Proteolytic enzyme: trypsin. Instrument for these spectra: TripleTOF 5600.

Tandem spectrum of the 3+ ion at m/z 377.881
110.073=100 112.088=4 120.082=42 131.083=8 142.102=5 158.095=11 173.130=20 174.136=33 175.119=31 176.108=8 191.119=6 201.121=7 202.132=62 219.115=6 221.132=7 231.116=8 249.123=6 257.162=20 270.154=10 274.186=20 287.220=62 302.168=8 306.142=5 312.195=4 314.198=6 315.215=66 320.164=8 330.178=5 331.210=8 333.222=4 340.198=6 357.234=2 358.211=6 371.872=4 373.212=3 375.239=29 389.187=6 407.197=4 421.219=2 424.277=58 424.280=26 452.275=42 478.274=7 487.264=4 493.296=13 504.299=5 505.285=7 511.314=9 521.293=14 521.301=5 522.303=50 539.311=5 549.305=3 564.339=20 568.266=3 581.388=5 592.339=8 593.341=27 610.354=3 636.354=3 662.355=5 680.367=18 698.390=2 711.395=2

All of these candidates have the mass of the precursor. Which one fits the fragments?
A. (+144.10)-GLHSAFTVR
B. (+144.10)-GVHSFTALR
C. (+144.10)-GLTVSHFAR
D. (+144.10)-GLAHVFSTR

A - (+144.10)-GLHSAFTVR. Matched b and y ions by option: 12 for A, 2 for B, 3 for C and 3 for D.

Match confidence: confident, 99%
Assignments: 175.12: y1+; 274.19: y2+; 375.24: y3+; 522.30: y4+; 593.34: y5+; 680.37: y6+; 202.13: b1+; 315.22: b2+; 452.28: b3+; 539.31: b4+; 270.15: b4++; 610.35: b5+; 158.10: y1-NH3+; 257.16: y2-NH3+; 358.21: y3-NH3+; 504.30: y4-H2O+; 505.29: y4-NH3+; 662.36: y6-H2O+; 521.29: b4-H2O+; 592.34: b5-H2O+; 174.14: a1+; 287.22: a2+; 424.28: a3+; 511.31: a4+; 173.13: internal TV-CO; 191.12: internal AF-CO; 201.12: internal TV; 219.12: internal AF; 249.12: internal FT; 306.14: internal SAF; 110.07: imm(H); 112.09: imm(R-NH3); 120.08: imm(F)